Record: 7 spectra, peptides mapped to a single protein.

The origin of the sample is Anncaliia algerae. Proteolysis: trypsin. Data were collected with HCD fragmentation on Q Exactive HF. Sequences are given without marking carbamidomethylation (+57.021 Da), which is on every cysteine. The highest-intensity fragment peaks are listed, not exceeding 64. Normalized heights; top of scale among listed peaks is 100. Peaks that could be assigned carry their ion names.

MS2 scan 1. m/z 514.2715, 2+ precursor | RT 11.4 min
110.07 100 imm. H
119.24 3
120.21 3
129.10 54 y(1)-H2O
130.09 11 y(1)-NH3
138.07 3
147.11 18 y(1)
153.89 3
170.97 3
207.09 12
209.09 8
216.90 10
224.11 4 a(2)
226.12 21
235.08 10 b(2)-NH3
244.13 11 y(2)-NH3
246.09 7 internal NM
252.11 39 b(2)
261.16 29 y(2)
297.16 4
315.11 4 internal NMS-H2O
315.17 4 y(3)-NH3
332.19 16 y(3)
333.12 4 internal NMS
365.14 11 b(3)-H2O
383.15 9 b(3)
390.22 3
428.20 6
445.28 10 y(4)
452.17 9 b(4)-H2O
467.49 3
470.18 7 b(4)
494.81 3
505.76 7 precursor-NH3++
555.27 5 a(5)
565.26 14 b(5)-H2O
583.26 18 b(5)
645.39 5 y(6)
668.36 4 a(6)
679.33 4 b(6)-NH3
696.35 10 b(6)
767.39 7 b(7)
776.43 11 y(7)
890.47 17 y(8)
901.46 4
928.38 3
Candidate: HNMSILANK
Probability: 0.99

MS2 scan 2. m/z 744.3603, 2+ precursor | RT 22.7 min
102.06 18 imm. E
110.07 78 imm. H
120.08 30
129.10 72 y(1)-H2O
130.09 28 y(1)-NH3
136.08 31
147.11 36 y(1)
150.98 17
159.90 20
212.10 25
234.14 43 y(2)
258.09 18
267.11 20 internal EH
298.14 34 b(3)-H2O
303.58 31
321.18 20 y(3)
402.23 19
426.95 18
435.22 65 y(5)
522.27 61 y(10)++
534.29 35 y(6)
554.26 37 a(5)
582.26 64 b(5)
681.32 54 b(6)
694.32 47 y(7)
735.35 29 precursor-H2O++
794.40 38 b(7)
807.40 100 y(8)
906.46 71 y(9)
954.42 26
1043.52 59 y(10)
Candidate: DSIEHVLCVGGSSK
Probability: 0.99

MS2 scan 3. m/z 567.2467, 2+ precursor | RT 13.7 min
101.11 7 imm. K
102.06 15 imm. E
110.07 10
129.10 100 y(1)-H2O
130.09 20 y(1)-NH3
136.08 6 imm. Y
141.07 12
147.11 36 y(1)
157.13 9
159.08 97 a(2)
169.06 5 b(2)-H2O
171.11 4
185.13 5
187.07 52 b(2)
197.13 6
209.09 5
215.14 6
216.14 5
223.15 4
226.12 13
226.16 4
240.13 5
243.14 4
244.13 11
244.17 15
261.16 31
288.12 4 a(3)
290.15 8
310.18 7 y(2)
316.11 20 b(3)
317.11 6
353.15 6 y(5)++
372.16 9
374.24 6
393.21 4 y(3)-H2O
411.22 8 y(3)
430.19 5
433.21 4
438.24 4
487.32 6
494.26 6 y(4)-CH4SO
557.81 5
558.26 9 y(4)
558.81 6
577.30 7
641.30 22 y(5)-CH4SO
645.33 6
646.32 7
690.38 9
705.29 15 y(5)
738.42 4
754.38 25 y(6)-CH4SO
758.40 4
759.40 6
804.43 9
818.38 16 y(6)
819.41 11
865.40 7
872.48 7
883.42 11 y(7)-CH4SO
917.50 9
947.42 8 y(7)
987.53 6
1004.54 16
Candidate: DAELM[+15.9949]M[+15.9949]TYK
Probability: 0.99

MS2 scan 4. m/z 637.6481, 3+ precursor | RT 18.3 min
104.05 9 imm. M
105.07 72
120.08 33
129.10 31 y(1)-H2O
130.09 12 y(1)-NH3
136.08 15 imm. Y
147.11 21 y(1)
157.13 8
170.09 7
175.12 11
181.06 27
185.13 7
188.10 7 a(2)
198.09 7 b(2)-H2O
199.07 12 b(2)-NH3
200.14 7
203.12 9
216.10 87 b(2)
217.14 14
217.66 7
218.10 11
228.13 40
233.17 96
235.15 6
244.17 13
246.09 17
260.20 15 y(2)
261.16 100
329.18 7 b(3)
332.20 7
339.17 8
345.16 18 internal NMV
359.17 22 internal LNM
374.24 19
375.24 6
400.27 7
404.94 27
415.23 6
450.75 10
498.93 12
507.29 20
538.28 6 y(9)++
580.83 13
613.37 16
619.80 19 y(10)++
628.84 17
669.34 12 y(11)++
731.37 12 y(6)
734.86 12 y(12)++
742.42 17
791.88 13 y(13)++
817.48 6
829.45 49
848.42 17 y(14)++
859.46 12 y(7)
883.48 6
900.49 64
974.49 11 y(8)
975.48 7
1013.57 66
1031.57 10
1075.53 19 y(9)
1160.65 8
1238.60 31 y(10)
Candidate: SQLNMVYTDKNNNELK
Probability: 0.99

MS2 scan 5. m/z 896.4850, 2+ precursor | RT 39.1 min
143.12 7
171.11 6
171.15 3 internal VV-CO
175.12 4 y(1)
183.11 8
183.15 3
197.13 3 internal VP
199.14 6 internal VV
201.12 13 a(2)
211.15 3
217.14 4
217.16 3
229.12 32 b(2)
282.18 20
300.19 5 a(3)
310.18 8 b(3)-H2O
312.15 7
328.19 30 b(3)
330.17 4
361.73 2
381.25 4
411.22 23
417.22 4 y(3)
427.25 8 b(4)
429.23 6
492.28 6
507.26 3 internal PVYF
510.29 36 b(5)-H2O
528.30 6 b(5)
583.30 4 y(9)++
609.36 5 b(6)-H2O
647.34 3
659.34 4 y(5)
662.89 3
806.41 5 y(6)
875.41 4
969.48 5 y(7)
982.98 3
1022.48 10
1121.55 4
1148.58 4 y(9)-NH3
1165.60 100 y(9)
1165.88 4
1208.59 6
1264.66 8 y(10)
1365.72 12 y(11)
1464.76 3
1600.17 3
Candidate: EVVVTVPVYFLENQR
Probability: 0.99

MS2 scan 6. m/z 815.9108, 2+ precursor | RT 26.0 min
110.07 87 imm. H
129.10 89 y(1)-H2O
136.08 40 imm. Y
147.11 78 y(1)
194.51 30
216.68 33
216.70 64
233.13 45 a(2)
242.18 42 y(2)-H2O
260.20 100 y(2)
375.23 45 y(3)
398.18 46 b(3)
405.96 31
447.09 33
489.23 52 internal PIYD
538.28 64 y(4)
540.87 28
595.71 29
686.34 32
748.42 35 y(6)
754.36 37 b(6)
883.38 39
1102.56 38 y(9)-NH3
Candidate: M[+15.9949]IHNELEPIYDLK
Probability: 0.99

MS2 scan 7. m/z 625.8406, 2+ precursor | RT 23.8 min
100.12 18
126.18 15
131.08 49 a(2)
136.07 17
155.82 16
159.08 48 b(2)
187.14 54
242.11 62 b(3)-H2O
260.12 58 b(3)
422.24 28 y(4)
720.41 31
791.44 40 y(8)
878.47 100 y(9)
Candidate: SATISAANIAGFK
Probability: 0.99

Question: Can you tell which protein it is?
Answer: Chaperone DnaK (H312_03534, A0A059EWH9).

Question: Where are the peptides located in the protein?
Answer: SQLNMVYTDKNNNELK (128-143), MIHNELEPIYDLK (156-168), EVVVTVPVYFLENQR (169-183), SATISAANIAGFK (184-196), HNMSILANK (270-278), DSIEHVLCVGGSSK (375-388), DAELMMTYK (573-581).

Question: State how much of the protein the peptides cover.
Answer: A total of 89 of 662 residues (13%).